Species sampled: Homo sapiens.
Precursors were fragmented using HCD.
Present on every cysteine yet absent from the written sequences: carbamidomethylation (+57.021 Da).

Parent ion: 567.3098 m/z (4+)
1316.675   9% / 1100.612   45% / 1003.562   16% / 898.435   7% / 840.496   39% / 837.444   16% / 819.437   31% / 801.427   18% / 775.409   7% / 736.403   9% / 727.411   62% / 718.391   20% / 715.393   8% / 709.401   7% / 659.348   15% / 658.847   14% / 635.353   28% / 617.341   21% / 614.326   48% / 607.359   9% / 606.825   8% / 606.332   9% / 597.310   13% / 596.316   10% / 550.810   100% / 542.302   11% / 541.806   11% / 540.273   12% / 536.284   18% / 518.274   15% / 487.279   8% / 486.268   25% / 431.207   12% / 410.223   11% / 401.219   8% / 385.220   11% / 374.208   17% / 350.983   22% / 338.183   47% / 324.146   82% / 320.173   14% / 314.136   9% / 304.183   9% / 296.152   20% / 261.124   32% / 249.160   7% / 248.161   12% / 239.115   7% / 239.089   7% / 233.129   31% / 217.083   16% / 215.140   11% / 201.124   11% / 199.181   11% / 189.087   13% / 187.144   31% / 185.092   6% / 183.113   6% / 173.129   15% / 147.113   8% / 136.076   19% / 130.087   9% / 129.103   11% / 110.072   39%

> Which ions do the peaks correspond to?
y1 147.113
y2 248.161
y3 385.220
y4 486.268
y5 614.326
y6 727.411
y7 840.496
y8 1003.562
y9 1100.612
y9^2 550.810
y11^2 658.847
y12^2 715.393
b2 201.124
b3 338.183
b5 536.284
b6 635.353
b7 736.403
b8 837.444
y1-18 129.103
y1-17 130.087
y5-18 596.316
y6-18 709.401
y9-18^2 541.806
y9-17^2 542.302
y10-18^2 606.332
b2-18 183.113
b3-18 320.173
b5-18 518.274
b6-18 617.341
b7-18 718.391
b8-18 819.437
b8-18^2 410.223
a2 173.129
a6 607.359
internal TI-28 187.144
internal SE-28 189.087
internal TI 215.140
internal SE 217.083
internal PY-28 233.129
internal TH 239.115
internal PY 261.124
internal SEP 314.136
internal PYI 374.208
H immonium 110.072
Y immonium 136.076
y11^2 M+1 659.348

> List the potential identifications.
SLHPTVTTISEPYIIQTHTK
P(correct): 0.99

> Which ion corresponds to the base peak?
At m/z 550.810 the ion is y9^2, which denotes the last 9 residues (PYIIQTHTK), charge 2+.

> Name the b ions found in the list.
b2, b3, b5, b6, b7 and b8.